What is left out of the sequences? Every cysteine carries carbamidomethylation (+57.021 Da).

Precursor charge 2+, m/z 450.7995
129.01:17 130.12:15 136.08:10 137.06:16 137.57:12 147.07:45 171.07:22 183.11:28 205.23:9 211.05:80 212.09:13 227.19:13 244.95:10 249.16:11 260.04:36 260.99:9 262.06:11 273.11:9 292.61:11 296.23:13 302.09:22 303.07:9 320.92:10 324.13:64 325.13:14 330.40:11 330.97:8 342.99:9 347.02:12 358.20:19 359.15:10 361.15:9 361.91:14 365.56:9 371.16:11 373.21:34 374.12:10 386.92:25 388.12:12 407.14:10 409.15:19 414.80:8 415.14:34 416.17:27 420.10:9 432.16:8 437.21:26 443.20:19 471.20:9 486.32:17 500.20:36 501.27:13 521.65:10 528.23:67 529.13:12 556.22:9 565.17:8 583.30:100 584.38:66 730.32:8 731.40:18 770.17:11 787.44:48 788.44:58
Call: IGFPLIIK
Est. probability: 99%
Molecular formula: C46H77N9O9
Monoisotopic mass: 899.5844 Da
Precursor error: +0.0 ppm
Intensity explained: 33%
Observed mass: 899.584 Da
What each peak is: y1-H2O = 129.01 | y1 = 147.07 | b2 = 171.07 | y2 = 260.04 | y3 = 373.21 | y3 iso1 = 374.12 | b4 = 415.14 | y4 = 486.32 | b5 = 528.23 | b5 iso1 = 529.13 | y5 = 583.30 | y6 = 730.32 | y7 = 787.44

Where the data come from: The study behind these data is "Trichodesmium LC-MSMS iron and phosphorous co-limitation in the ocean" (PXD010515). The sample is from Trichodesmium erythraeum IMS101. Recorded for this sample: strain: IMS101. For digestion, trypsin was used. What were the spectra measured on? Orbitrap Fusion. Fragment masses are of low resolution, good to about 0.5 m/z.